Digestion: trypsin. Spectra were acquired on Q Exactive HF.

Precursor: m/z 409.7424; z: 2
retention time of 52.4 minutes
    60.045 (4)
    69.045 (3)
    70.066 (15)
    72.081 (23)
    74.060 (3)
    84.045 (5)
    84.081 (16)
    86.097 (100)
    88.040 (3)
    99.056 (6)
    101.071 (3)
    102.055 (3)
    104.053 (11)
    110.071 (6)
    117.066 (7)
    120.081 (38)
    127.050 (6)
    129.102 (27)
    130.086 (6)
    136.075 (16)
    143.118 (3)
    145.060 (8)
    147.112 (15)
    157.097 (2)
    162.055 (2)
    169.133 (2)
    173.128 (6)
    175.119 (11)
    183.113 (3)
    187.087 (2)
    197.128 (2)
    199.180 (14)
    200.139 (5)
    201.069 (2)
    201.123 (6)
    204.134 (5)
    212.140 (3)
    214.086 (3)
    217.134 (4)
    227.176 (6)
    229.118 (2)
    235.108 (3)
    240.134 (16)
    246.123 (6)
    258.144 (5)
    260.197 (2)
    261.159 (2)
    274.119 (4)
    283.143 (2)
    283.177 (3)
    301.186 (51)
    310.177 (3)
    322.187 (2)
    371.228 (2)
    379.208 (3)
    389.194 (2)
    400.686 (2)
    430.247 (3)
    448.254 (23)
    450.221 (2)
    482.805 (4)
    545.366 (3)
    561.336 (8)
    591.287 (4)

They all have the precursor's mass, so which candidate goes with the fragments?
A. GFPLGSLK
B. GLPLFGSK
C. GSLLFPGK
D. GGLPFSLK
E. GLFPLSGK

Answer: C
Ion matches (b and y): 2 for A, 1 for B, 8 for C, 2 for D and 2 for E.

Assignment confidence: 0.99
Fragment ions:
  147.112 y1
  204.134 y2
  301.186 y3
  448.254 y4
  561.336 y5
  145.060 b2
  258.144 b3
  371.228 b4
  129.102 y1-H2O
  130.086 y1-NH3
  283.177 y3-H2O
  430.247 y4-H2O
  127.050 b2-H2O
  240.134 b3-H2O
  117.066 a2
  173.128 internal SL-CO
  183.113 internal SL-H2O
  199.180 internal LL-CO
  201.123 internal SL
  227.176 internal LL
  261.159 internal LF
  60.045 S immonium
  70.066 P immonium
  84.081 K-NH3 immonium
  86.097 L/I immonium
  120.081 F immonium